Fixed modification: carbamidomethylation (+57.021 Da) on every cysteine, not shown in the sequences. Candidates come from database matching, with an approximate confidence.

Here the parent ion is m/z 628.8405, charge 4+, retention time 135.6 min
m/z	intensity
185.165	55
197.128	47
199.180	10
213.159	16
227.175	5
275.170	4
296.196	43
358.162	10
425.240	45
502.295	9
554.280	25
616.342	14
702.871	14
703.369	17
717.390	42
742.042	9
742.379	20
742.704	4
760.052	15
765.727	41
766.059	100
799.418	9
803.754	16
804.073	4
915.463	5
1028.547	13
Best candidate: EQKNLLSNLQKGDEVVTNGGIAGK [60%]
Peak identities: 717.390: y8, 616.342: y7, 502.295: y6, 799.418: b14++, 275.170: y3

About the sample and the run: Sample from Pseudomonas putida KT2440. Sample details: strain: PaW85 (KT2440 isogenic); material: whole cells; genotype: wild type; medium: M9 glucose + casamino acids; time: mid-log phase. The digestion used trypsin. What were the spectra measured on? LTQ Orbitrap XL.